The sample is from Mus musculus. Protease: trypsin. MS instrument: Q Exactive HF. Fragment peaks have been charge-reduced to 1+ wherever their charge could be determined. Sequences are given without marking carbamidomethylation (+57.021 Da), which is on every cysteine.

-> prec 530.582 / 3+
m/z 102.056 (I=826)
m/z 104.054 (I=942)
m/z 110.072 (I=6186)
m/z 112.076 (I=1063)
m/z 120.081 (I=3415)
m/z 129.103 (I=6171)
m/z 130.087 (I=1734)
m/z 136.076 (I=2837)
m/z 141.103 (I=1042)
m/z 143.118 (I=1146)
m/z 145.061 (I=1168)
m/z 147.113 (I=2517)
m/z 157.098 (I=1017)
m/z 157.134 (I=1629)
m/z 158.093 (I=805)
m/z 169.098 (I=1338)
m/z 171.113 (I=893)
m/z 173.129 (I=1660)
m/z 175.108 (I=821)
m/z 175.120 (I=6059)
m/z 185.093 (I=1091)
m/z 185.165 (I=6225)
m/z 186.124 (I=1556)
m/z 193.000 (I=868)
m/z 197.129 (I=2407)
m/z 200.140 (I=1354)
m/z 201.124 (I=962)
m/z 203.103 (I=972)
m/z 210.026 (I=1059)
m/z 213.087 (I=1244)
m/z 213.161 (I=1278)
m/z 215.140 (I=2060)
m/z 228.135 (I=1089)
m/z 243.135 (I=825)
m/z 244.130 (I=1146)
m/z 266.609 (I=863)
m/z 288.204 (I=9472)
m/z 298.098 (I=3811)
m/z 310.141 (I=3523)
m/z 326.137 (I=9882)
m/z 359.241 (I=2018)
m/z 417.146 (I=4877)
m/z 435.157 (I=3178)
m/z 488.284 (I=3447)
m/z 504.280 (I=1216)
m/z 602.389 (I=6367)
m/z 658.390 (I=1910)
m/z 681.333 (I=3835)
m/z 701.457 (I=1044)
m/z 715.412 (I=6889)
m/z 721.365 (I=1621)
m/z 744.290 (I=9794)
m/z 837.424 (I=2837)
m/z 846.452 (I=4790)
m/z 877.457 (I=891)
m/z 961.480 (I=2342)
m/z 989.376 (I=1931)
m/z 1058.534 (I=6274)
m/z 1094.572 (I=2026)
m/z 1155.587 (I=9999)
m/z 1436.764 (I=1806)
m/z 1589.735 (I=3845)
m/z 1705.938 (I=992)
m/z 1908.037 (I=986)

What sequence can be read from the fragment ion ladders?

The precursor ion at m/z 530.582 carries charge 3+, so its neutral mass is 1588.724 Da.

y series, reading in from the C-terminus, initial value water plus a proton (19.018):
y1 175.120: +156.102 = R
y2 288.204: +113.084 = L/I
y3 359.241: +71.037 = A
y4 488.284: +129.043 = E
y6 658.390: +170.106 = maybe A + V, or G + L/I; order not shown
y7 715.412: +57.022 = G
y8 846.452: +131.040 = M
y9 961.480: +115.028 = D
y10 1058.534: +97.054 = P
y11 1155.587: +97.053 = P
Delta (MH+ - last y): 434.14 = a gap, left open

b series, read from the N-terminus, beginning at a proton (1.007):
b2 298.098: +297.091 = maybe C(+57.02) + H; order not shown
b3 435.157: +137.059 = H
b 744.290: +309.133 = a gap, left open
b 989.376: +245.086 = maybe M + N; order not shown

Given the precursor mass, the b ion at 989.376 and the y ion at 658.390 break bonds that are 57.03 apart: G
Given the precursor mass, the b ion at 989.376 and the y ion at 488.284 break bonds that are 113.08 apart: L/I

So far the sequence reads <297.091>HPPDMGGLEALR, with masses in place of the unread parts. L is written for L/I.

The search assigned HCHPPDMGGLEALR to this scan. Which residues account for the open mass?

HC(cam) weighs 297.090, for the gap of 297.091.
Peptide mass: 1588.724 Da (calculated).

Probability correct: 99%
Fragment matches:
175.120 → y1
288.204 → y2
359.241 → y3
488.284 → y4
658.390 → y6
715.412 → y7
846.452 → y8
961.480 → y9
1058.534 → y10
1155.587 → y11
298.098 → b2
435.157 → b3
266.609 → b4^2+
744.290 → b6
989.376 → b9
158.093 → y1-NH3
417.146 → b3-H2O
1589.735 → prec
143.118 → internal GL-CO
171.113 → internal GL
185.093 → internal PD-CO
213.087 → internal PD
215.140 → internal LE-CO
228.135 → internal GGL
243.135 → internal LE
310.141 → internal PPD
102.056 → Imm-E
104.054 → Imm-M
110.072 → Imm-H